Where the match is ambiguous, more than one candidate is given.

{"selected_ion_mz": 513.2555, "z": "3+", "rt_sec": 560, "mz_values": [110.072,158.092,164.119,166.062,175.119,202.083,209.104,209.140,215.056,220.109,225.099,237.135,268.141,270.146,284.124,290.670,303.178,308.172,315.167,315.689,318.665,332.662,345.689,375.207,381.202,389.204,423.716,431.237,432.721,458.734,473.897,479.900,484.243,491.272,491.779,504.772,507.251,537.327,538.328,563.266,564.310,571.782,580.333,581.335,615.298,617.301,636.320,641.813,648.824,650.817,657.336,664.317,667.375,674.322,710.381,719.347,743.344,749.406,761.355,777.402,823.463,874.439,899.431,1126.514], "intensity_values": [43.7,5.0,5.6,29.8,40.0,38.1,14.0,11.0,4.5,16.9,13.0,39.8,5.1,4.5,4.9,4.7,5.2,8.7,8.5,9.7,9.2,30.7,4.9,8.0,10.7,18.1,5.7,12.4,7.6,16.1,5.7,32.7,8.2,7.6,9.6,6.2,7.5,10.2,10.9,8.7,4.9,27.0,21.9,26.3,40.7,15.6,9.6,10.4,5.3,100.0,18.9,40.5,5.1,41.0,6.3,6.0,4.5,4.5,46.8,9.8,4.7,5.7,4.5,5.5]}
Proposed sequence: SHRPGELSGGEQQR 99%
Precursor error: +3.5 ppm
Share of listed intensity explained: 46%
Order not fixed by the main ion series: P4-G5, G10-E11
Peak assignments:
175.12 → y1
303.18 → y2
431.24 → y3
617.30 → y5
674.32 → y6
761.36 → y7
874.44 → y8
657.34 → y12++
484.24 → y13+++
225.10 → b2
381.20 → b3
268.14 → b5++
664.32 → b6
332.66 → b6++
777.40 → b7
389.20 → b7++
432.72 → b8++
158.09 → y1-NH3
743.34 → y7-H2O
648.82 → y12-NH3++
423.72 → b8-H2O++
636.32 → a6
749.41 → a7
507.25 → parent-H2O+++
202.08 → internal SGG
284.12 → internal PGE
315.17 → internal LSGG
110.07 → imm H

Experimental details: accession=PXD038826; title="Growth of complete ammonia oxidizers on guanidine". The sample under study is from Candidatus Nitrospira inopinata. Cells lysed in urea/thiourea, reduced with DTT, alkylated with iodoacetamide, trypsin digested, desalted on C18 ZipTips; nanoLC-MS on Q Exactive HF, Orbitrap MS 350-1550 m/z at 120,000 resolution. Proteolytic enzyme: trypsin. Acquisition: HCD on Q Exactive HF.